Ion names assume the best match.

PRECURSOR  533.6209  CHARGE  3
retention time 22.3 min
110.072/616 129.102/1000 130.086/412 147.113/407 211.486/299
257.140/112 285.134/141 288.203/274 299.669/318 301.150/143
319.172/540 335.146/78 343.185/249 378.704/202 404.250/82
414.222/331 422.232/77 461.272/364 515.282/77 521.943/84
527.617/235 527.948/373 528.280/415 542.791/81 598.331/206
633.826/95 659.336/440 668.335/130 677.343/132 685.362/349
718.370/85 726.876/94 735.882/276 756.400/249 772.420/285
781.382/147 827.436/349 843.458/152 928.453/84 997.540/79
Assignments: 129.102 [y1-18] | 110.072 [immonium H] | 659.336 [b7] | 528.280 [prec-17^3 M+1] | 130.086 [y1-17] | 147.113 [y1] | 527.948 [prec-17^3] | 461.272 [y5] | 685.362 [y7] | 827.436 [y9] | 414.222 [y9^2] | 299.669 [y6^2] | 772.420 [b8] | 735.882 [y16^2] | 343.185 [y7^2] | 756.400 [y8] | 527.617 [prec-18^3] | 598.331 [y6] | 378.704 [y8^2] | 843.458 [b9] | 301.150 [b3] | 677.343 [b15^2] | 668.335 [y7-17] | 633.826 [b14^2] | 726.876 [b16^2] | 404.250 [y4] | 542.791 [y12^2] | 997.540 [y11] | 515.282 [b5] | 422.232 [b9^2]
Hits:
- KGDTLSGIAASHGASVK (confidence 99%)
Mods: none | Elemental formula: C67H115N21O24 | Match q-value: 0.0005 | Protein match: N-acetylmuramoyl-L-alanine amidase XlyB (xlyB, O34391) | Neutral mass: 1597.841 Da | Residues whose order the peaks leave open: G2-D3, T4-L5

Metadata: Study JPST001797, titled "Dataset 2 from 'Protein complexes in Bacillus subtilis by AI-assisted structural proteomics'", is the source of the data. The biological source of the sample is Bacillus subtilis subsp. subtilis str. 168. Whole-cell crosslinking mass spectrometry maps protein-protein interactions in Bacillus subtilis. Cells were crosslinked in suspension with the cleavable crosslinker DSSO, lysed, and this dataset covers the cell debris (insoluble) proteome, digested, enriched and fractionated by strong cation exchange and peptide size exclusion chromatography. Interactions were used to validate AlphaFold-Multimer structural models. Sample details: strain: 168; material: cell debris (insoluble fraction); treatment: in-cell crosslinking with DSSO; fraction: SCX 14. The peptides result from digestion with trypsin. The instrument in this experiment was Q Exactive HF.